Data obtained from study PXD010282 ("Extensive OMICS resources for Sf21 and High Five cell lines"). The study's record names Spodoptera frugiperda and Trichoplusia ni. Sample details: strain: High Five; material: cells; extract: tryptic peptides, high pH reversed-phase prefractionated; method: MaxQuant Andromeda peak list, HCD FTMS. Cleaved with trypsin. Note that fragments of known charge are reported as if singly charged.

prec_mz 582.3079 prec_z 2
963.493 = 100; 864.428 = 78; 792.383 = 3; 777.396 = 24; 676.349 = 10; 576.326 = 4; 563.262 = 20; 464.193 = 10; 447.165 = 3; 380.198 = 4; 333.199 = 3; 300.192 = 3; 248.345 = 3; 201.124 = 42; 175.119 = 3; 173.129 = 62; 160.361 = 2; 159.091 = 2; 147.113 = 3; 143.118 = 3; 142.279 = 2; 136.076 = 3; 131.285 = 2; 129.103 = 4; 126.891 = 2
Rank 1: TVVSTLVC[Carbamidomethyl]ER
Conf.: 0.99
Precursor mass error: -0.3 ppm | Intensity explained: 91% | Bond coverage: 7 of 9 | Protein: Oxysterol-binding protein (LOC113493943, A0A7E5VHI8) | Location: 1624-1633 | Organism: Trichoplusia ni | Neutral mass: 1162.601 Da | Order not fixed by the main ion series: T1-V2, C8-E9
Fragment annotation: 173.129 a2+; 175.119 y1+; 201.124 b2+; 300.192 b3+; 380.198 y6-H2O++; 447.165 y3-NH3+; 464.193 y3+; 563.262 y4+; 676.349 y5+; 777.396 y6+; 864.428 y7+; 963.493 y8+